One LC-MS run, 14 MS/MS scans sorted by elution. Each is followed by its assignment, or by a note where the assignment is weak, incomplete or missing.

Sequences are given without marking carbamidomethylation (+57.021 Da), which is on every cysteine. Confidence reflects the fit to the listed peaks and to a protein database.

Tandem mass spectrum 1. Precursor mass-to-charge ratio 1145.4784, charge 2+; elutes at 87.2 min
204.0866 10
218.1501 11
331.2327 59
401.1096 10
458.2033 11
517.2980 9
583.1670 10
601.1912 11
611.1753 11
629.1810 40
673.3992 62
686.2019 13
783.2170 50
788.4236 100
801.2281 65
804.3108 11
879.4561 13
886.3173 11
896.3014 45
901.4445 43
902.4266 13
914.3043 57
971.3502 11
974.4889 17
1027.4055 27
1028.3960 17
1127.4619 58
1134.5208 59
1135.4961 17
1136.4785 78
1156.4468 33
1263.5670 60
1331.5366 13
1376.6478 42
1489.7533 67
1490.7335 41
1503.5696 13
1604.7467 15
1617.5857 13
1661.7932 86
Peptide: [Acetyl]-ECCHGDLLECADDRADLAK (90%)
Monoisotopic mass: 2288.9460 Da
Matched intensity: 79%
Backbone bonds with an ion: 12 of 18
Fragment ions:
| m/z | ion |
|---|---|
| 218.1501 | y2 +AK |
| 331.2327 | y3 +L |
| 517.2980 | y5 +AD |
| 673.3992 | y6 +R |
| 788.4236 | y7 +D |
| 974.4889 | y9 +AD |
| 1134.5208 | y10 +C |
| 1263.5670 | y11 +E |
| 1376.6478 | y12 +L |
| 1489.7533 | y13 +L |
| 1604.7467 | y14 +D |
| 1661.7932 | y15 +G |
| 629.1810 | b4 |
| 686.2019 | b5 +G |
| 801.2281 | b6 +D |
| 914.3043 | b7 +L |
| 1027.4055 | b8 +L |
| 1156.4468 | b9 +E |
| 1617.5857 | b13 |
| 611.1753 | b4-H2O |
| 783.2170 | b6-H2O |
| 896.3014 | b7-H2O |
| 971.3502 | b16-H2O++ |
| 1028.3960 | b17-NH3++ |
| 886.3173 | a7 |
| 1136.4785 | precursor-H2O++ |

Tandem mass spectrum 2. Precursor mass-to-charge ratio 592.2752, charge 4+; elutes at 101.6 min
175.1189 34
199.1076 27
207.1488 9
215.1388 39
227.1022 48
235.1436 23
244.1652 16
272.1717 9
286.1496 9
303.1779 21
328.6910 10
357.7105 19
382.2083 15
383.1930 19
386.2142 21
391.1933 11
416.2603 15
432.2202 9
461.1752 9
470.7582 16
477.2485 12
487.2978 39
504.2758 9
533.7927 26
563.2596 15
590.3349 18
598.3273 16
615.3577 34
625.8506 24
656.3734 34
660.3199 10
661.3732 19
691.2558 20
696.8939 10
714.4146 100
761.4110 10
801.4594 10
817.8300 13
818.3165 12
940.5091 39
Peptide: NQALNTDNYGHDLASVQALQR, carrying a calcium ion in place of two protons (+37.947 Da) at an undetermined site (40%)
Fragment ions:
| m/z | ion |
|---|---|
| 175.1189 | y1 +R |
| 303.1779 | y2 +Q |
| 416.2603 | y3 +L |
| 487.2978 | y4 +A |
| 615.3577 | y5 +Q |
| 714.4146 | y6 +V |
| 357.7105 | y6++ |
| 801.4594 | y7 +S |
| 691.2558 | b12++ |
| 598.3273 | y5-NH3 |
| 817.8300 | b15-H2O++ |
| 818.3165 | b15-NH3++ |
| 286.1496 | a3 |

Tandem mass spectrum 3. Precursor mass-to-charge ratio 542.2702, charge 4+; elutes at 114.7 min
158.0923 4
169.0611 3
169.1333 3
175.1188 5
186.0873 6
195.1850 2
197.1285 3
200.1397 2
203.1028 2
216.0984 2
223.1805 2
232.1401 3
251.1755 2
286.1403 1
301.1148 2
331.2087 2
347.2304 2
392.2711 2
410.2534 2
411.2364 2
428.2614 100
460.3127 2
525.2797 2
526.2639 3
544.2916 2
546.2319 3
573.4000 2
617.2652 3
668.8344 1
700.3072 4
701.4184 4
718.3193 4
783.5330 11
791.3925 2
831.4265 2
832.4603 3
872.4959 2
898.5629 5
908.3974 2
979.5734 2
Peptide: KACADATLSQITNNIDPVGR plus a sodium ion in place of a proton (+21.982 Da), site not determined (40%)
Fragment ions:
| m/z | ion |
|---|---|
| 175.1188 | y1 +R |
| 232.1401 | y2 +G |
| 331.2087 | y3 +V |
| 428.2614 | y4 +P |
| 200.1397 | b2 +KA |
| 546.2319 | b5 +CAD |
| 617.2652 | b6 +A |
| 718.3193 | b7 +T |
| 158.0923 | y1-NH3 |
| 410.2534 | y4-H2O |
| 411.2364 | y4-NH3 |
| 700.3072 | b7-H2O |
| 169.1333 | internal PV-CO |
| 197.1285 | internal PV |
| 216.0984 | internal SQ |

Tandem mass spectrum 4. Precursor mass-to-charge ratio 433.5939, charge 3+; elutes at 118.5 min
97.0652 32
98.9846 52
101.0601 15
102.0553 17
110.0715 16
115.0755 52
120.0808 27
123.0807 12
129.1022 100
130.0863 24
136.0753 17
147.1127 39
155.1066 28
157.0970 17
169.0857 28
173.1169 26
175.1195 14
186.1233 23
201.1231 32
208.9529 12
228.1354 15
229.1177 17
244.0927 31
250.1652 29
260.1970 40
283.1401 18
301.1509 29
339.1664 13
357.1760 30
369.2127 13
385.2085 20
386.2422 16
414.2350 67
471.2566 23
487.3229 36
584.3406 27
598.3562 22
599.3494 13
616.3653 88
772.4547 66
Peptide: GKDLIGVQ[Deamidated]NLLK (90%); or GKDLIGVQN[Deamidated]LLK (5%)
Monoisotopic mass: 1297.7606 Da
Matched intensity: 50%
Backbone bonds with an ion: 9 of 11
Fragment ions for the first candidate:
| m/z | ion |
|---|---|
| 147.1127 | y1 +K |
| 260.1970 | y2 +L |
| 487.3229 | y4 +NL |
| 616.3653 | y5 +Q[Deamidated] |
| 772.4547 | y7 +GV |
| 186.1233 | b2 +GK |
| 301.1509 | b3 +D |
| 414.2350 | b4 +L |
| 584.3406 | b6 +IG |
| 129.1022 | y1-H2O |
| 130.0863 | y1-NH3 |
| 283.1401 | b3-H2O |
| 386.2422 | a4 |
| 357.1760 | internal Q[Deamidated]NL |

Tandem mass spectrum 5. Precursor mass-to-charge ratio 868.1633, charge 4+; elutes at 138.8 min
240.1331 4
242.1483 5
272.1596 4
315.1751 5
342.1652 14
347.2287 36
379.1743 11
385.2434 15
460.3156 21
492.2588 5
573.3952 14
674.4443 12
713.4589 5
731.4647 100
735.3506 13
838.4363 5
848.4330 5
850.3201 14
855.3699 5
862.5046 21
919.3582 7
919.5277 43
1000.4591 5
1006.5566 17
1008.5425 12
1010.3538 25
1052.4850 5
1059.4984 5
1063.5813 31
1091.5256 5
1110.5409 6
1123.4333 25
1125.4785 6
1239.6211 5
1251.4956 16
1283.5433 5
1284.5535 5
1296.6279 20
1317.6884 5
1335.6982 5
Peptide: K[Methyl]ESESCDCLQGFQLTHSLGGGTGSGMGTLLISK (15%); or KE[Methyl]SESCDCLQGFQLTHSLGGGTGSGMGTLLISK (15%)
Fragment ions for the first candidate:
| m/z | ion |
|---|---|
| 347.2287 | y3 +ISK |
| 460.3156 | y4 +L |
| 573.3952 | y5 +L |
| 674.4443 | y6 +T |
| 731.4647 | y7 +G |
| 862.5046 | y8 +M |
| 919.5277 | y9 +G |
| 1006.5566 | y10 +S |
| 1063.5813 | y11 +G |
| 1335.6982 | y15 |
| 272.1596 | b2 +K[Methyl]E |
| 850.3201 | b7 |
| 1010.3538 | b8 +C |
| 1123.4333 | b9 +L |
| 1251.4956 | b10 +Q |
| 713.4589 | y7-H2O |
| 1317.6884 | y15-H2O |
| 342.1652 | b3-NH3 |
| 242.1483 | internal LQ |
| 385.2434 | internal GTLL |

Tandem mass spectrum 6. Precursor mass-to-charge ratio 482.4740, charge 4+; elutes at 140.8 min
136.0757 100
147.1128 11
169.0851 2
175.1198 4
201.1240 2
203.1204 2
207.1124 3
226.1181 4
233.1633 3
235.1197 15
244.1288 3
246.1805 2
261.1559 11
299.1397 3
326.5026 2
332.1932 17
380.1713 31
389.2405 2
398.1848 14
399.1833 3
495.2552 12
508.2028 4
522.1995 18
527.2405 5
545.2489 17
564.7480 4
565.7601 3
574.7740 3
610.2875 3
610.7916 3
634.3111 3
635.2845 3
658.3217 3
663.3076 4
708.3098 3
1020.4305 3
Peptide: HPYFYAPELLYYANK, carrying a calcium ion in place of two protons (+37.947 Da) at an undetermined site (90%)
Fragment ions:
| m/z | ion |
|---|---|
| 147.1128 | y1 +K |
| 261.1559 | y2 +N |
| 332.1932 | y3 +A |
| 495.2552 | y4 +Y |
| 658.3217 | y5 +Y |
| 574.7740 | y9++ |
| 610.2875 | y10++ +A |
| 235.1197 | b2 +HP |
| 398.1848 | b3 +Y |
| 545.2489 | b4 +F |
| 708.3098 | b5 +Y |
| 522.1995 | b8++ +APE[Cation:Ca] |
| 635.2845 | b10++ +LL |
| 244.1288 | y2-NH3 |
| 565.7601 | y9-H2O++ |
| 380.1713 | b3-H2O |
| 527.2405 | b4-H2O |
| 136.0757 | immonium Y |
| 610.7916 | y10++ iso1 |

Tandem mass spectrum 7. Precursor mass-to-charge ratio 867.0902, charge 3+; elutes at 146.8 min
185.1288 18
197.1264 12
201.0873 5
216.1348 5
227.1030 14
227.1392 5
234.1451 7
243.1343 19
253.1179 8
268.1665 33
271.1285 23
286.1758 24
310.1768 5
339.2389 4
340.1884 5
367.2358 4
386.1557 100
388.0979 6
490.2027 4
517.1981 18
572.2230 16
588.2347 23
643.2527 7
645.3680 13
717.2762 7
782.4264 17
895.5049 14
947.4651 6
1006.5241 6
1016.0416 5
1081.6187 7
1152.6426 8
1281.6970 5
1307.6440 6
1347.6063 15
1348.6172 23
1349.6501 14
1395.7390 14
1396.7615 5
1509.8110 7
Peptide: [Acetyl]-VEDMAELTCLNEASVLHNLKDR (90%)
Monoisotopic mass: 2598.2418 Da
Matched intensity: 53%
Backbone bonds with an ion: 12 of 21
Fragment ions:
| m/z | ion |
|---|---|
| 645.3680 | y5 |
| 782.4264 | y6 +H |
| 895.5049 | y7 +L |
| 1081.6187 | y9 +SV |
| 1152.6426 | y10 +A |
| 1281.6970 | y11 +E |
| 1395.7390 | y12 +N |
| 1006.5241 | y17++ |
| 271.1285 | b2 +[Acetyl]-VE |
| 386.1557 | b3 +D |
| 517.1981 | b4 +M |
| 588.2347 | b5 +A |
| 717.2762 | b6 +E |
| 253.1179 | b2-H2O |
| 243.1343 | a2 |
| 201.0873 | internal AE |

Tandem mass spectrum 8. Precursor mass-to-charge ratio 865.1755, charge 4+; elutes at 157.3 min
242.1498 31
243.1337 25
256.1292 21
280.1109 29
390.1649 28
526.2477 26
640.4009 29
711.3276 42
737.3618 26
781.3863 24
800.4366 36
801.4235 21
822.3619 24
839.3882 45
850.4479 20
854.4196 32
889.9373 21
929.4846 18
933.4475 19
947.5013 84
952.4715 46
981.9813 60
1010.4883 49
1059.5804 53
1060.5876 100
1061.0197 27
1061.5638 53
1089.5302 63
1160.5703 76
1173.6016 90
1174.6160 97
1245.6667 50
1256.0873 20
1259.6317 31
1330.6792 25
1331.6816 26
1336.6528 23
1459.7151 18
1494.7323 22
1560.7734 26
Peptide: KSPLTICFPEYTGPSAFTEAVAHIQGQYESK with an M+1 precursor (99%)
Monoisotopic mass: 3455.6708 Da
Matched intensity: 67%
Backbone bonds with an ion: 20 of 30
Fragment ions:
| m/z | ion |
|---|---|
| 526.2477 | y4 |
| 711.3276 | y6 +GQ |
| 839.3882 | y7 +Q |
| 952.4715 | y8 +I |
| 1089.5302 | y9 +H |
| 1160.5703 | y10 +A |
| 1259.6317 | y11 +V |
| 1330.6792 | y12 +A |
| 1459.7151 | y13 +E |
| 1560.7734 | y14 +T |
| 854.4196 | y15++ +F |
| 889.9373 | y16++ +A |
| 933.4475 | y17++ +S |
| 981.9813 | y18++ +P |
| 1010.4883 | y19++ +G |
| 1061.0197 | y20++ +T |
| 640.4009 | b6 |
| 800.4366 | b7 +C |
| 947.5013 | b8 +F |
| 1173.6016 | b10 +PE |
| 1336.6528 | b11 +Y |
| 1494.7323 | b13 +TG |
| 822.3619 | y7-NH3 |
| 929.4846 | b8-H2O |
| 242.1498 | internal IQ |
| 256.1292 | internal TGP |
| 390.1649 | internal PEY |
| 1331.6816 | y12 iso1 |

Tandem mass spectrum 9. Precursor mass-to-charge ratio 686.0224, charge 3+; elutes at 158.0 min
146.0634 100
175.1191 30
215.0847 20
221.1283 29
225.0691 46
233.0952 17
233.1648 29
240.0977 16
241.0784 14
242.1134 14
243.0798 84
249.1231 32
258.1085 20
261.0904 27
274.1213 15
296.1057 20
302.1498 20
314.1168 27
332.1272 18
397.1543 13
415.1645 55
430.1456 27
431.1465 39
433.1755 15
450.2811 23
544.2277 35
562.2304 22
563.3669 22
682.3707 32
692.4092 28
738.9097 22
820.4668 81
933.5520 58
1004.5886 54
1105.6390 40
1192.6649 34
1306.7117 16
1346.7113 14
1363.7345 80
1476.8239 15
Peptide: [Delta:H(2)C(2)]-M[Oxidation]SATFIGNSTAIQELFKR (90%)
Monoisotopic mass: 2055.0459 Da
Matched intensity: 78%
Backbone bonds with an ion: 15 of 17
Fragment ions:
| m/z | ion |
|---|---|
| 175.1191 | y1 +R |
| 450.2811 | y3 +FK |
| 563.3669 | y4 +L |
| 692.4092 | y5 +E |
| 820.4668 | y6 +Q |
| 933.5520 | y7 +I |
| 1004.5886 | y8 +A |
| 1105.6390 | y9 +T |
| 1192.6649 | y10 +S |
| 1306.7117 | y11 +N |
| 1363.7345 | y12 +G |
| 682.3707 | y12++ |
| 1476.8239 | y13 +I |
| 738.9097 | y13++ |
| 261.0904 | b2 +[Delta:H(2)C(2)]-M[Oxidation]S |
| 332.1272 | b3 +A |
| 433.1755 | b4 +T |
| 1346.7113 | y12-NH3 |
| 243.0798 | b2-H2O |
| 314.1168 | b3-H2O |
| 415.1645 | b4-H2O |
| 562.2304 | b5-H2O |
| 146.0634 | a1 |
| 233.0952 | a2 |
| 221.1283 | internal TF-CO |
| 240.0977 | internal QE-H2O |
| 249.1231 | internal TF |
| 258.1085 | internal QE |

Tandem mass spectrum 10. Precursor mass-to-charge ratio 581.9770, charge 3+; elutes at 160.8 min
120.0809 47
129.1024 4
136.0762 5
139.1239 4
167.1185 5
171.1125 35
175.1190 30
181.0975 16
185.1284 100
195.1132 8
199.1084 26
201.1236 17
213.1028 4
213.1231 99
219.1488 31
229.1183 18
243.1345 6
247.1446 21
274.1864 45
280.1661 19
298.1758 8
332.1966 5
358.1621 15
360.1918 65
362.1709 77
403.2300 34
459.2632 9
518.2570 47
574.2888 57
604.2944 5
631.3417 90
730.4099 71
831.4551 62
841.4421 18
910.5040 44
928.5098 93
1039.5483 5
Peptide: [Acetyl]-AVFVDLEPTVIDEVR (90%)
Monoisotopic mass: 1742.9091 Da
Matched intensity: 96%
Backbone bonds with an ion: 12 of 14
Fragment ions:
| m/z | ion |
|---|---|
| 175.1190 | y1 +R |
| 274.1864 | y2 +V |
| 403.2300 | y3 +E |
| 518.2570 | y4 +D |
| 631.3417 | y5 +I |
| 730.4099 | y6 +V |
| 831.4551 | y7 +T |
| 928.5098 | y8 +P |
| 213.1231 | b2 +[Acetyl]-AV |
| 360.1918 | b3 +F |
| 459.2632 | b4 +V |
| 574.2888 | b5 +D |
| 910.5040 | y8-H2O |
| 1039.5483 | y9-H2O |
| 195.1132 | b2-H2O |
| 185.1284 | a2 |
| 332.1966 | a3 |
| 171.1125 | internal PT-CO |
| 181.0975 | internal PT-H2O |
| 199.1084 | internal PT |
| 201.1236 | internal TV |
| 219.1488 | internal VF-CO |
| 229.1183 | internal DL |
| 243.1345 | internal LE |
| 247.1446 | internal VF |
| 280.1661 | internal PTV-H2O |
| 298.1758 | internal PTV |
| 358.1621 | internal DLE |
| 362.1709 | internal FVD |
| 120.0809 | immonium F |

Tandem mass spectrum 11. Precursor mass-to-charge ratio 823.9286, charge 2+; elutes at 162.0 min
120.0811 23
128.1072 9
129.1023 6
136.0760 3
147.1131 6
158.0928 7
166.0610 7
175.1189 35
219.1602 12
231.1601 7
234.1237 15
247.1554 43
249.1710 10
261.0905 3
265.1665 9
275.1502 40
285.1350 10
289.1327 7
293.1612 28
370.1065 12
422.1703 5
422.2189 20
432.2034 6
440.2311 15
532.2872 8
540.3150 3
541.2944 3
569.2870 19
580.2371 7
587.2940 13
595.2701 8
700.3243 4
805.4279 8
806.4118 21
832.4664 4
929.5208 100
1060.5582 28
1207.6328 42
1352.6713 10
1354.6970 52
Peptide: [Acetyl]-LHFFMPGFAPLTAR (35%)
Fragment ions:
| m/z | ion |
|---|---|
| 175.1189 | y1 +R |
| 832.4664 | y8 |
| 929.5208 | y9 +P |
| 1060.5582 | y10 +M |
| 1207.6328 | y11 +F |
| 1354.6970 | y12 +F |
| 293.1612 | b2 +[Acetyl]-LH |
| 440.2311 | b3 +F |
| 587.2940 | b4 +F |
| 158.0928 | y1-NH3 |
| 540.3150 | y5-NH3 |
| 275.1502 | b2-H2O |
| 422.2189 | b3-H2O |
| 569.2870 | b4-H2O |
| 700.3243 | b5-H2O |
| 128.1072 | a1 |
| 265.1665 | a2 |
| 285.1350 | internal HF |
| 432.2034 | internal HFF |
| 120.0811 | immonium F |

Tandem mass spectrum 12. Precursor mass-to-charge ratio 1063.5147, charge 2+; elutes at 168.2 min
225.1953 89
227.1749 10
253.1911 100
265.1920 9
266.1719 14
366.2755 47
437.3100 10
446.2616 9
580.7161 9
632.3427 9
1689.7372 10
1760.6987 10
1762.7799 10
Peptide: [Delta:H(2)C(2)]-LLLAGYDDFNCSVWDALK (40%)
Fragment ions:
| m/z | ion |
|---|---|
| 446.2616 | y4 |
| 632.3427 | y5 +W |
| 1689.7372 | y14 |
| 253.1911 | b2 +[Delta:H(2)C(2)]-LL |
| 366.2755 | b3 +L |
| 437.3100 | b4 +A |
| 225.1953 | a2 |
| 227.1749 | internal LL |

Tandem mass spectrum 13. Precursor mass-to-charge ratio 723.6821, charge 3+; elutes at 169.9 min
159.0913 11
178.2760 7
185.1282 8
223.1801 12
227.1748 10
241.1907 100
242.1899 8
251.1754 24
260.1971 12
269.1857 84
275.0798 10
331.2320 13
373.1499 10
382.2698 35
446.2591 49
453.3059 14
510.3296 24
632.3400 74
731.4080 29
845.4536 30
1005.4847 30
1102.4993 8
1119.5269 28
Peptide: [Acetyl]-LLLAGYDDFNCNVWDALK (90%)
Monoisotopic mass: 2168.0248 Da
Matched intensity: 96%
Backbone bonds with an ion: 12 of 17
Fragment ions:
| m/z | ion |
|---|---|
| 260.1971 | y2 +LK |
| 331.2320 | y3 +A |
| 446.2591 | y4 +D |
| 632.3400 | y5 +W |
| 731.4080 | y6 +V |
| 845.4536 | y7 +N |
| 1005.4847 | y8 +C |
| 1119.5269 | y9 +N |
| 269.1857 | b2 +[Acetyl]-LL |
| 382.2698 | b3 +L |
| 453.3059 | b4 +A |
| 510.3296 | b5 +G |
| 1102.4993 | y9-NH3 |
| 251.1754 | b2-H2O |
| 241.1907 | a2 |
| 185.1282 | internal LA |
| 227.1748 | internal LL |
| 275.0798 | internal NC |
| 373.1499 | internal WDA |
| 159.0913 | immonium W |

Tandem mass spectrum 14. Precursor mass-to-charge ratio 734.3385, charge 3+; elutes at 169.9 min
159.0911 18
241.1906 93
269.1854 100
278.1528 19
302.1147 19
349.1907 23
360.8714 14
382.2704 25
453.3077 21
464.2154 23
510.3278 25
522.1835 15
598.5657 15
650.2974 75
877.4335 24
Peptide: [Acetyl]-LLLAGYDDFNCNIWDAMK (90%)
Monoisotopic mass: 2199.9969 Da
Matched intensity: 91%
Backbone bonds with an ion: 9 of 17
Fragment ions:
| m/z | ion |
|---|---|
| 278.1528 | y2 +MK |
| 349.1907 | y3 +A |
| 464.2154 | y4 +D |
| 650.2974 | y5 +W |
| 877.4335 | y7 +NI |
| 269.1854 | b2 +[Acetyl]-LL |
| 382.2704 | b3 +L |
| 453.3077 | b4 +A |
| 510.3278 | b5 +G |
| 241.1906 | a2 |
| 302.1147 | internal WD |
| 159.0911 | immonium W |

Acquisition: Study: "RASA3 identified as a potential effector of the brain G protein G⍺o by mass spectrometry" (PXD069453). Sample from Mus musculus. Conditions of this sample: material: whole brain lysate immunoprecipitate; treatment: anti-Gαo IP, GDP; dose: 100 µM nucleotide; extract: gel plug in-gel tryptic digest. Proteins were cut into peptides with trypsin. The mass spectrometer used for acquisition was Q Exactive Plus.